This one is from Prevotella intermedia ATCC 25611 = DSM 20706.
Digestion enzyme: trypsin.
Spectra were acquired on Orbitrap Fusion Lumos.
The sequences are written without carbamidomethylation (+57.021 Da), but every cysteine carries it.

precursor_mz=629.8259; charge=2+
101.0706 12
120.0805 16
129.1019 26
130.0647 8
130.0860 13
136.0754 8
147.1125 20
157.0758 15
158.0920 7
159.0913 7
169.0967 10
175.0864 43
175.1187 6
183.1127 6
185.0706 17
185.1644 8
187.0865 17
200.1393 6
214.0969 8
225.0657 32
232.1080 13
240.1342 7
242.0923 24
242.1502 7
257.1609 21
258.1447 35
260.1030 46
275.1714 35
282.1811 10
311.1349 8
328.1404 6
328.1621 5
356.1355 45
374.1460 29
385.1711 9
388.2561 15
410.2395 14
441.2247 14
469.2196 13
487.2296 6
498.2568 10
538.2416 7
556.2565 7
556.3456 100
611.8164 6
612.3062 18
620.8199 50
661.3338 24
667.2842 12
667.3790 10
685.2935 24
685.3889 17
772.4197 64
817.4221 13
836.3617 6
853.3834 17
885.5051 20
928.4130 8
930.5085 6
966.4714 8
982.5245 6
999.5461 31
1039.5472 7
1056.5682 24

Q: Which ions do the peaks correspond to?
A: imm(Q) (101.0706); y1-H2O (129.1019); y1-NH3 (130.0860); y1 (147.1125); imm(W) (159.0913); int(PA) (169.0967); a1 (175.0864); a2 (232.1080); b2-H2O (242.0923); int(IQ) (242.1502); y2-H2O (257.1609); y2-NH3 (258.1447); b2 (260.1030); y2 (275.1714); int(PAI) (282.1811); b3-H2O (356.1355); b3 (374.1460); int(SEPA) (385.1711); y3 (388.2561); int(PAIQ) (410.2395); b4-H2O (469.2196); b4 (487.2296); b5-H2O (556.2565); y5 (556.3456); prec-H2O 2+ (620.8199); y6-H2O (667.3790); b6-H2O (685.2935); y6 (685.3889); y7 (772.4197); b8-H2O (853.3834); y8 (885.5051); b9-H2O (966.4714); y9-NH3 (982.5245); y9 (999.5461); y10-NH3 (1039.5472); y10 (1056.5682)

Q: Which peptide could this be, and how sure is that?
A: W[Oxidation]GNLSEPAIQK [0.90]

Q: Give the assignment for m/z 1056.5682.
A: m/z 1056.5682 is identified as y10, representing the last 10 residues (GNLSEPAIQK), charge 1+.

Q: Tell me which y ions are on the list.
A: y1, y2, y3, y5, y6, y7, y8, y9 and y10.

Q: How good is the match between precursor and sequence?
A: Against the calculated m/z of 629.8250, the error is +1.5 ppm.